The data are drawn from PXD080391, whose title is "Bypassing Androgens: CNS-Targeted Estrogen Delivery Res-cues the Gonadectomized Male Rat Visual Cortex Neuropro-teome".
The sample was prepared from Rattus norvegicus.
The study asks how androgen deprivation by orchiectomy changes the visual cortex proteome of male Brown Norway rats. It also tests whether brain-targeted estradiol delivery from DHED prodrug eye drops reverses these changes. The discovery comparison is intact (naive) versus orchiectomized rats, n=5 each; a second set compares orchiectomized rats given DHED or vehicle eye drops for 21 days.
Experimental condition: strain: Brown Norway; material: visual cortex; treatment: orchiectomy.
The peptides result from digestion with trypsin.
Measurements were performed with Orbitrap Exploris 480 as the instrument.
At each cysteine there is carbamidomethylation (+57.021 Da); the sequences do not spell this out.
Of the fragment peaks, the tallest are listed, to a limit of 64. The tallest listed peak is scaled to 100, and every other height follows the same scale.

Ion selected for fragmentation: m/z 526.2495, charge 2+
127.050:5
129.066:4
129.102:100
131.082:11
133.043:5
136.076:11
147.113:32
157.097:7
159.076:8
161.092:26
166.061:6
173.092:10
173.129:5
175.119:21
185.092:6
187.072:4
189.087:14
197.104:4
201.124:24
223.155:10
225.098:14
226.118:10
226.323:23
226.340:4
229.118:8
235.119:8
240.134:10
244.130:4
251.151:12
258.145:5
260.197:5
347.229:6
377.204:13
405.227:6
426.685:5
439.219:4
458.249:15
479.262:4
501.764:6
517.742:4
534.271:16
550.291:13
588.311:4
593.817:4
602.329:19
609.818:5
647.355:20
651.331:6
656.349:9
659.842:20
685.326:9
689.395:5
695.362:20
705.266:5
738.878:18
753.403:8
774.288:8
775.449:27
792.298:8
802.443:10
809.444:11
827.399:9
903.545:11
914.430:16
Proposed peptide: HSMGYESLK (99%)
Molecular formula: C45H70N12O15S; Calculated mass: 1050.4804 Da; Mass error: +3.8 ppm; Share of listed intensity explained: 29%; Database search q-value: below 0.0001; From protein: Neuroserpin (Serpini1, Q9JLD2); Taxon: Rattus norvegicus; Residues whose order the peaks leave open: M3-E6
Peak labels: 147.113 [y1] | 260.197 [y2] | 347.229 [y3] | 827.399 [y7] | 914.430 [y8] | 225.098 [b2] | 705.266 [b6] | 792.298 [b7] | 129.102 [y1-H2O] | 774.288 [b7-H2O] | 197.104 [a2] | 136.076 [imm(Y)]
Probably mixed in: TSADGNEKKIEMVR, 3+, precursor 526.60. Ions: 175.119 [y1] | 189.087 [b2] | 405.227 [y3] | 534.271 [y4] | 647.355 [y5] | 775.449 [y6] | 903.545 [y7]